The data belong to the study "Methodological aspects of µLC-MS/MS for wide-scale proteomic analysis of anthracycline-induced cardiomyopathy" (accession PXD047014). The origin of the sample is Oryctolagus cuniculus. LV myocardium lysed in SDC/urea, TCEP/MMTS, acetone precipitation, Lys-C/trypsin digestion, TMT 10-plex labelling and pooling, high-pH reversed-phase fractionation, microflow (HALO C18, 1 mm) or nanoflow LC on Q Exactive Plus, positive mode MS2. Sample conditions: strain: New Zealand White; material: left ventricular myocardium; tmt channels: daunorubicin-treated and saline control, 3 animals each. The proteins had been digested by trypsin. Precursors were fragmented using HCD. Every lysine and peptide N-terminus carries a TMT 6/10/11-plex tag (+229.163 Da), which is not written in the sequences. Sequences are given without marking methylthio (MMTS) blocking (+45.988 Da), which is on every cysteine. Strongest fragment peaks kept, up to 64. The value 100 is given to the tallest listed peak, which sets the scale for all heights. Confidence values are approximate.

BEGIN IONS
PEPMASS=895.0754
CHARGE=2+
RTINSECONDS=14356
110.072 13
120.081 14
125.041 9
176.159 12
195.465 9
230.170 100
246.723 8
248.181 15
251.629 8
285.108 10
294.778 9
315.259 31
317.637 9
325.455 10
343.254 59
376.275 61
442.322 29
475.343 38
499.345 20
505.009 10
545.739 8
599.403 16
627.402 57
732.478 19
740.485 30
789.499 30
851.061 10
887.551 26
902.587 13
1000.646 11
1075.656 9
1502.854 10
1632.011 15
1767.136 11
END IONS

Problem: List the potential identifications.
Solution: LVGQIFLGGSIVK
Conf.: 0.99

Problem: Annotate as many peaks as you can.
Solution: 120.081 imm. F | 230.170 cleaved tag | 315.259 a1 | 343.254 b1 | 376.275 y1 | 442.322 b2 | 475.343 y2 | 499.345 b3 | 599.403 a4 | 627.402 b4 | 732.478 y5 | 740.485 b5 | 789.499 y6 | 887.551 b6 | 902.587 y7 | 1000.646 b7

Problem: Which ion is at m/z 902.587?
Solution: The ion y7 accounts for m/z 902.587: the last 7 residues (LGGSIVK), charge 1+.

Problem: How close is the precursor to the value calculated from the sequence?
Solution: The computed m/z is 895.0712; the error is therefore +4.7 ppm.